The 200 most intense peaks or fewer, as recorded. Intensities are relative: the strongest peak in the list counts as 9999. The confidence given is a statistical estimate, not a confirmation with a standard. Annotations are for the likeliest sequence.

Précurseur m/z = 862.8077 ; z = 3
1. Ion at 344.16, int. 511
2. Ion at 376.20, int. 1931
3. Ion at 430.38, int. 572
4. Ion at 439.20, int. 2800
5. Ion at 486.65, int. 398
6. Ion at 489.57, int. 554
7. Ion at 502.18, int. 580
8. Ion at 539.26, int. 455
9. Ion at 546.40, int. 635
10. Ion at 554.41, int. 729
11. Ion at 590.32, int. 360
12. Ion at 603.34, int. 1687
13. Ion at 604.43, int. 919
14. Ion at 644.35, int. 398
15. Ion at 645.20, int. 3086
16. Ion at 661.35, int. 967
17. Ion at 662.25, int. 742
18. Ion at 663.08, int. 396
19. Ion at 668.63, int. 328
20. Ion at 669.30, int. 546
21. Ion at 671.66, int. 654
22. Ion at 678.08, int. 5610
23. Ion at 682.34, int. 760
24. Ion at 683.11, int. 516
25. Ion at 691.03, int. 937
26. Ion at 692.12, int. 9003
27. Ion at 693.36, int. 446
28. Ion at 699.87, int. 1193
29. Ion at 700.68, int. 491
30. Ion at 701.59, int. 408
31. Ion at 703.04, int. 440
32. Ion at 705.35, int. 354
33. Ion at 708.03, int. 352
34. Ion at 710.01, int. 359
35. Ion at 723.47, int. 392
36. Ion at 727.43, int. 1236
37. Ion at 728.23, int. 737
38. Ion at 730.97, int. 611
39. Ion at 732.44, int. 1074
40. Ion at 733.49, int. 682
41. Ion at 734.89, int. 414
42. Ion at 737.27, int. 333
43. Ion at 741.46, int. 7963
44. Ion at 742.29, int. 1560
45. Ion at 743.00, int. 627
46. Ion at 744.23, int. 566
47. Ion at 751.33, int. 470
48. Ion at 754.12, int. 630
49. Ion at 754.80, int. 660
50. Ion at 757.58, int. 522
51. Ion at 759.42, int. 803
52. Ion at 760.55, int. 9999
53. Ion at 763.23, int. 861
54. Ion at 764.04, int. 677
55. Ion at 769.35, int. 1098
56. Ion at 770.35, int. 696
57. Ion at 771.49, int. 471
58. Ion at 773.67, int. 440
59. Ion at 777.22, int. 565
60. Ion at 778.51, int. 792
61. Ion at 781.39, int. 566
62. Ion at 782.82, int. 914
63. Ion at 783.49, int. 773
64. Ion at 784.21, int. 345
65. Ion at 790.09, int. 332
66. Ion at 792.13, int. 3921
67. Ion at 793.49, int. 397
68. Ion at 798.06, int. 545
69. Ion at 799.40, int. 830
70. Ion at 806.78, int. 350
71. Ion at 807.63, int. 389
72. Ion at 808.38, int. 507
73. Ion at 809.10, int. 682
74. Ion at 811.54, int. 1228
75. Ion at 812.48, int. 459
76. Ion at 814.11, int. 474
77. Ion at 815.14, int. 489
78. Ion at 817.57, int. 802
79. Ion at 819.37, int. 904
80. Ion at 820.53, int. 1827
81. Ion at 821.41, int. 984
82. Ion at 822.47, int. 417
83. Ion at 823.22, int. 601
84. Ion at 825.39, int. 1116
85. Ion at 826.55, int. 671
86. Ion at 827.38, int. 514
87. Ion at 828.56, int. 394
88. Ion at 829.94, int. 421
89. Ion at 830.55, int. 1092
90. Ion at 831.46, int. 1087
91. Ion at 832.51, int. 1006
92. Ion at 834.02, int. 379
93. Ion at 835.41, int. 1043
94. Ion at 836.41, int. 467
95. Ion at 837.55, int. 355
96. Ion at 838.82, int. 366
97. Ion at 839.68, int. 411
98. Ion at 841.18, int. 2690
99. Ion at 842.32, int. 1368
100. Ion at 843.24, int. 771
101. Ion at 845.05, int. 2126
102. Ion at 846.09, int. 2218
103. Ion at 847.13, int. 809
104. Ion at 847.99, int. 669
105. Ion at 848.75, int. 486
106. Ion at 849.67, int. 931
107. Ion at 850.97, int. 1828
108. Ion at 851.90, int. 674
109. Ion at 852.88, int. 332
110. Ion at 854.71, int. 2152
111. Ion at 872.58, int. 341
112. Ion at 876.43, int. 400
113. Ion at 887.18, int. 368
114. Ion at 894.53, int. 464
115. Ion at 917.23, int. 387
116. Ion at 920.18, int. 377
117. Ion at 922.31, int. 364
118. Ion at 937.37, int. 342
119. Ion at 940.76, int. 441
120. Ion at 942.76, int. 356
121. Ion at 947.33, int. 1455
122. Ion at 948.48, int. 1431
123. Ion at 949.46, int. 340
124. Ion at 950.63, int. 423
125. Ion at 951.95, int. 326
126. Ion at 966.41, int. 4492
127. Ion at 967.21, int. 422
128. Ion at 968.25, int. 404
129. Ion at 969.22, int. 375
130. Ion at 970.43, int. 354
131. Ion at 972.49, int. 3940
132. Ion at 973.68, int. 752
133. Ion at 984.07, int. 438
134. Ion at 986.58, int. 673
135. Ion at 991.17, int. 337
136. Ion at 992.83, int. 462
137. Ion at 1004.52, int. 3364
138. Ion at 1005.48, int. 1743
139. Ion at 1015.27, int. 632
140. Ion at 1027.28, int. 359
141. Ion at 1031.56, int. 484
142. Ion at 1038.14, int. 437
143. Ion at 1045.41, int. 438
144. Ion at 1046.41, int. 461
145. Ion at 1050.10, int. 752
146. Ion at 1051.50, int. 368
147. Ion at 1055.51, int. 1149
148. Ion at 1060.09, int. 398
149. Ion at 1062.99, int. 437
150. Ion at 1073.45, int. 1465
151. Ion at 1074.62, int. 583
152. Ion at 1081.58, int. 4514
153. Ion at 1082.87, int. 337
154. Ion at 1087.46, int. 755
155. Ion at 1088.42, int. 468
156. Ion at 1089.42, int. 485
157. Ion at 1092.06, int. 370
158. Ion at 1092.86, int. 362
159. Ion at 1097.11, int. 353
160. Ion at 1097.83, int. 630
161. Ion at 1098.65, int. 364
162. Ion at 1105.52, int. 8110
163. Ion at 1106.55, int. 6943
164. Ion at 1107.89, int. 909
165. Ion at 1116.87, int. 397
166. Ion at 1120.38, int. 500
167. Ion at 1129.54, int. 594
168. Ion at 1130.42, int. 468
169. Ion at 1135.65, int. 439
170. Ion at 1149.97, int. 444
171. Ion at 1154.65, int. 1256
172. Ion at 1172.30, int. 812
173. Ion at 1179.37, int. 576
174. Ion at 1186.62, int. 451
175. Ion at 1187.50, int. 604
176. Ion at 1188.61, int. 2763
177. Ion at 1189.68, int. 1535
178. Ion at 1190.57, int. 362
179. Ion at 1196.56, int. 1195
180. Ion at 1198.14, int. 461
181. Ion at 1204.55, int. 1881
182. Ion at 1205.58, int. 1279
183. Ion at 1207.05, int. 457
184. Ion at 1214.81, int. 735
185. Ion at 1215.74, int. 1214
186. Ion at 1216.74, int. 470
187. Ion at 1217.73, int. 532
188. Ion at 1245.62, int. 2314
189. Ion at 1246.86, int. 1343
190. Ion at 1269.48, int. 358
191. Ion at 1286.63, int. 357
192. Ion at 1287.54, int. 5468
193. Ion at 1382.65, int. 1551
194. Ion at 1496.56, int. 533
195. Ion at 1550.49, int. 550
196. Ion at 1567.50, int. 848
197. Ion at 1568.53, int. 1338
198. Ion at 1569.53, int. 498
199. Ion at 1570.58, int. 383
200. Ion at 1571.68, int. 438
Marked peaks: 376.20 y1+ +K(tmt) | 546.40 y3+ +GI | 603.34 y4+ +G | 763.23 y5+ +C(cam) | 947.33 y7+ +SP | 1004.52 y8+ +G | 1105.52 y9+ +T | 1204.55 y10+ +V | 699.87 y12++ +GH | 590.32 b3+ +(tmt)-VNF | 661.35 b4+ +A | 760.55 b5+ +V | 972.49 b7+ +VI | 1073.45 b8+ +T | 1188.61 b9+ +D | 1245.62 b10+ +G | 1382.65 b11+ +H | 692.12 b11++ | 741.46 b12++ +V | 792.13 b13++ +T | 820.53 b14++ +G | 1055.51 b8-H2O+ | 782.82 b13-H2O++ | 811.54 b14-H2O++ | 732.44 a5+ or b12-H2O++ | 973.68 b7+ isotope | 1005.48 y8+ isotope | 1074.62 b8+ isotope | 1106.55 y9+ isotope | 1189.68 b9+ isotope | 1205.58 y10+ isotope
First choice: (tmt)-VNFAVVITDGHVTGSPC(cam)GGIK(tmt)
Est. probability: 0.99
Calculated monoisotopic mass: 2585.4041 Da
Share of listed intensity explained: 39%
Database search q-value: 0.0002
Order not fixed by the main ion series: V1-F3, V6-I7, S15-P16, G19-I20

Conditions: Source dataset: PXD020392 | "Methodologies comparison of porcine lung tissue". Species of origin: Sus scrofa domesticus. Sample conditions: material: lung tissue; tmt mix: control and hydrogen sulfide inhalation lung samples; fraction: fraction 4. Peptides were produced with trypsin as the protease. Measured on Orbitrap Fusion Lumos (CID). The fragment scans are low resolution (about ±0.5 m/z).